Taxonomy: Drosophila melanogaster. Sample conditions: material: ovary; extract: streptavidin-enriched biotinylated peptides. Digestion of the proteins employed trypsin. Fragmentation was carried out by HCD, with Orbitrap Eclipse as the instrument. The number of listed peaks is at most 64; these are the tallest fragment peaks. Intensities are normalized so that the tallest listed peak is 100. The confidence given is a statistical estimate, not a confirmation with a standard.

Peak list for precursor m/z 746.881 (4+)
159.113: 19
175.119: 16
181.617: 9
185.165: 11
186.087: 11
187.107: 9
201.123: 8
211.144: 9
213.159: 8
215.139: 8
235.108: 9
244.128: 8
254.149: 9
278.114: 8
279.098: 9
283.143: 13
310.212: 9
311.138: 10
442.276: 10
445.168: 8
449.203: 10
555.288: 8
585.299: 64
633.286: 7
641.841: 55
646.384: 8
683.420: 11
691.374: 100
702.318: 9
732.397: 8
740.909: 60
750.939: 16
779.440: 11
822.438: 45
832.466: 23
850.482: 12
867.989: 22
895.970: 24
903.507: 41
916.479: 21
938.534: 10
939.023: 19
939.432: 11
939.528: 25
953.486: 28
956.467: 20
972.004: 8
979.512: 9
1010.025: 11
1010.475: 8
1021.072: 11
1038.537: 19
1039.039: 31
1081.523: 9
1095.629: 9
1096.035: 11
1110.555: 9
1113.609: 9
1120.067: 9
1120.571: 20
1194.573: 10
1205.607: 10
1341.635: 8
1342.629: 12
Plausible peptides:
* YDPSIGIYGLDFYVVLGRPGYNVNHR	99%
Modified residues: none
Calculated mass: 2983.4981 Da
Intensity explained: 60%
Bond coverage: 14 of 25
Neutral mass: 2983.495 Da
Fragment ions: y1 = 175.119, internal VL-CO = 185.165, internal SI = 201.123, internal VL = 213.159, internal YN = 278.114, b2 = 279.098, internal FY-CO = 283.143, internal FY = 311.138, b4-H2O = 445.168, internal YGLD = 449.203, y10^2 = 585.299, b6 = 633.286, y11^2 = 641.841, y12^2 = 691.374, y13-NH3^2 = 732.397, y13^2 = 740.909, y14^2 = 822.438, y15^2 = 895.970, y8-NH3 = 939.432, y16^2 = 953.486, y8 = 956.467, y17^2 = 1010.025, y18^2 = 1038.537, y18^2 isotope = 1039.039, y19^2 = 1120.067, y19^2 isotope = 1120.571, b11 = 1194.573, b12 = 1341.635, b12 isotope = 1342.629